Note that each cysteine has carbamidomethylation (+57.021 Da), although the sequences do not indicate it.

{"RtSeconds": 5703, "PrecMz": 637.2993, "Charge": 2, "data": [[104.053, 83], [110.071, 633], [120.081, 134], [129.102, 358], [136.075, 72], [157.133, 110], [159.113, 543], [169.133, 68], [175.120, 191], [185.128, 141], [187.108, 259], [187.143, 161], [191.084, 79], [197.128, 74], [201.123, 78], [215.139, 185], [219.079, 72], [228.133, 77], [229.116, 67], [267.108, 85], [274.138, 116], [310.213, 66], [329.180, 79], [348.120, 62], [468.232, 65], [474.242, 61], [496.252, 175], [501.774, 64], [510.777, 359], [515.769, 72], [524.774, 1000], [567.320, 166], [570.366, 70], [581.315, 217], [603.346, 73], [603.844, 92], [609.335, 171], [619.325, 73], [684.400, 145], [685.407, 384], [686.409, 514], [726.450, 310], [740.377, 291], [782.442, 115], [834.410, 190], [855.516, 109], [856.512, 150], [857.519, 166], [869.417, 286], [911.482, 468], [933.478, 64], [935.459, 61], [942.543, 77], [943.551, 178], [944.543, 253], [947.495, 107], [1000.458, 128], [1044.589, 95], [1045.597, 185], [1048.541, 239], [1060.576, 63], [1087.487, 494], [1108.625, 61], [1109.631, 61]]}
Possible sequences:
#1 SVSMEMLSSFR [0.99]
Modified residues: none
Calculated monoisotopic mass: 1272.5842 Da
Intensity explained: 25%
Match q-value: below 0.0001
Order not shown by the fragments: S1-V2, S8-F10
Fragment ions: 104.05 Imm-M, 120.08 Imm-F, 159.11 a2, 175.12 y1, 187.11 b2, 274.14 b3, 348.12 internal SME, 496.25 y4, 609.34 y5, 740.38 y6, 869.42 y7, 1000.46 y8, 1087.49 y9

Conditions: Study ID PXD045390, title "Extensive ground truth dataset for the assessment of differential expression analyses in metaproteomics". Proteins were subjected to digestion with trypsin. The instrument was Orbitrap Exploris 480, and the fragmentation method was HCD.